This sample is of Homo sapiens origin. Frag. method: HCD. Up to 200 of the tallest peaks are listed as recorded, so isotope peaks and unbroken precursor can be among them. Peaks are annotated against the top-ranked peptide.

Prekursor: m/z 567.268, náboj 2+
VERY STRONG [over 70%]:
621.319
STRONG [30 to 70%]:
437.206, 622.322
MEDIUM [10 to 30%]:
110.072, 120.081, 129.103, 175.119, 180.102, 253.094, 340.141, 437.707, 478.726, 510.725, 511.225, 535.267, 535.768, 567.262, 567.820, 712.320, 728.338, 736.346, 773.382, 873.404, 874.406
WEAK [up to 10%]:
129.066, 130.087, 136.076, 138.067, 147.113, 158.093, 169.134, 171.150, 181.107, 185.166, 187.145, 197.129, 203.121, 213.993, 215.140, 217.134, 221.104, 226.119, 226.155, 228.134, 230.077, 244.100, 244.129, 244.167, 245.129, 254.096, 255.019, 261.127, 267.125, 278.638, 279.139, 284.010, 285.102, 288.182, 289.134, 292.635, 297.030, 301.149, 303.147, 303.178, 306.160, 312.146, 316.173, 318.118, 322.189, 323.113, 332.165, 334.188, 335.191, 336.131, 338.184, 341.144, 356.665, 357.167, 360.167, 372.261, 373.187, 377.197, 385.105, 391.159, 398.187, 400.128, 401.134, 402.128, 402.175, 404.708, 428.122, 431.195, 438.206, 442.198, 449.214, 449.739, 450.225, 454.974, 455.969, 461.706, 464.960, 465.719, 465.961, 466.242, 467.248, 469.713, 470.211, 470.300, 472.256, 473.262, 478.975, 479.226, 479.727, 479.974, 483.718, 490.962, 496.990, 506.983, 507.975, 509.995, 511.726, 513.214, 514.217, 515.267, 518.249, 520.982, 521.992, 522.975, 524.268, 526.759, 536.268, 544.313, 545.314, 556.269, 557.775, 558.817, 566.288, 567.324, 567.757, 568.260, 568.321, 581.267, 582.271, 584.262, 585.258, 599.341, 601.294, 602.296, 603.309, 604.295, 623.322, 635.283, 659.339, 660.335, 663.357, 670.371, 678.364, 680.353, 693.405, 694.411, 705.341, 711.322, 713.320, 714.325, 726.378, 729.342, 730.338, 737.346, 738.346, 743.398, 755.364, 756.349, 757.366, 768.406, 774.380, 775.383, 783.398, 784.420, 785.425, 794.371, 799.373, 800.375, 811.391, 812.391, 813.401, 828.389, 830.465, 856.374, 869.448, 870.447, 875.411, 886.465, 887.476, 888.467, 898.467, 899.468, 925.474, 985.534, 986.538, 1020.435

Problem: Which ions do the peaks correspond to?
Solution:
m/z 175.119: y1 +R
m/z 306.160: y2 +M
m/z 377.197: y3 +A
m/z 524.268: y4 +F
m/z 621.319: y5 +P
m/z 736.346: y6 +D
m/z 873.404: y7 +H
m/z 437.206: y7++
m/z 1020.435: y8 +M(ox)
m/z 510.725: y8++
m/z 261.127: b2 +IM(ox)
m/z 398.187: b3 +H
m/z 513.214: b4 +D
m/z 158.093: y1-NH3
m/z 289.134: y2-NH3
m/z 360.167: y3-NH3
m/z 604.295: y5-NH3
m/z 856.374: y7-NH3
m/z 478.726: y8-CH4SO++
m/z 197.129: b2-CH4SO
m/z 334.188: b3-CH4SO
m/z 449.214: b4-CH4SO
m/z 535.267: precursor-CH4SO++
m/z 217.134: int PF-CO
m/z 245.129: int PF
m/z 253.094: int HD
m/z 285.102: int M(ox)H
m/z 400.128: int M(ox)HD
m/z 431.195: int DPFA
m/z 110.072: Imm-H
m/z 120.081: Imm-F
m/z 254.096: int HD isotope
m/z 335.191: b3-CH4SO isotope
m/z 401.134: int M(ox)HD isotope
m/z 437.707: y7++ isotope
m/z 438.206: y7++ 2nd isotope
m/z 479.226: y8-CH4SO++ isotope
m/z 479.727: y8-CH4SO++ 2nd isotope
m/z 511.225: y8++ isotope
m/z 511.726: y8++ 2nd isotope
m/z 514.217: b4 isotope
m/z 535.768: precursor-CH4SO++ isotope
m/z 536.268: precursor-CH4SO++ 2nd isotope
m/z 622.322: y5 isotope
m/z 623.322: y5 2nd isotope
m/z 737.346: y6 isotope
m/z 738.346: y6 2nd isotope
m/z 874.406: y7 isotope
m/z 875.411: y7 2nd isotope

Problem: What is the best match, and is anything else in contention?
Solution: IM(ox)HDPFAMR 99%

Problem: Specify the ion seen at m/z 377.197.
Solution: The m/z 377.197 peak is y3, meaning the last 3 residues (AMR), charge 1+.